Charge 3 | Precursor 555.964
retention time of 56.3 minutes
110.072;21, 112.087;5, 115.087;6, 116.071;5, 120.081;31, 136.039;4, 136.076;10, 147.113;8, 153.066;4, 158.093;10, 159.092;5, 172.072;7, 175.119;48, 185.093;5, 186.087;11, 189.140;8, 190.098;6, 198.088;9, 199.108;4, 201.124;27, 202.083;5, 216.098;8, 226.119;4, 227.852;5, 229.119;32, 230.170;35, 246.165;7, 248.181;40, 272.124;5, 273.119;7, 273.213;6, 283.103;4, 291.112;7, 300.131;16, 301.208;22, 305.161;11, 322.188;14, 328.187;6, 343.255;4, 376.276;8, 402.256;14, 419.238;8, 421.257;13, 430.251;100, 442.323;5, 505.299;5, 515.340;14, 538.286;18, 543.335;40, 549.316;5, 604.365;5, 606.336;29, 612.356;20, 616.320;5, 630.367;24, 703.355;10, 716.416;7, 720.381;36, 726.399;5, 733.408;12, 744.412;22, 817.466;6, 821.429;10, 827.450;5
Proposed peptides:
1. (tmt)-AEISNTTNGQVFR 99%
Formula: C68[13C]4H117N20[15N]O24 | Backbone bonds with an ion: 12 of 12 | Protein: Bifunctional phosphoribosylaminoimidazole carboxylase/phosphoribosylaminoimidazole succinocarboxamide synthetase (Paics, Q9I7S8) | Observed mass: 1664.870 Da | Residues whose order the peaks leave open: none
Ion assignments: b2 at 430.251, y1 at 175.119, b3 at 543.335, y6 at 720.381, intact tag at 230.170, imm F at 120.081, y5 at 606.336, IS internal at 201.124, b4 at 630.367, b1 at 301.208, b5 at 744.412, b4-H2O at 612.356, NGQ internal at 300.131, a3 at 515.340, y2 at 322.188, a2 at 402.256, y3 at 421.257, GQ internal at 186.087, y2-NH3 at 305.161, y6-NH3 at 703.355, y7 at 821.429, y1-NH3 at 158.093, NT-H2O internal at 198.088, NT internal at 216.098, a5 at 716.416, TNG internal at 273.119, NG internal at 172.072, a1 at 273.213, b6-H2O at 827.450, imm R-NH3 at 112.087, y4 at 549.316, SN internal at 202.083, b5-H2O at 726.399

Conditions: This sample is of Drosophila melanogaster origin. Experimental condition: extract: iPOND streptavidin pull-down of EdU-labelled nascent chromatin; multiplexed conditions: EdU pulse and thymidine chase replicates. Enzyme used for proteolysis: trypsin. The technique used to fragment the peptides was HCD.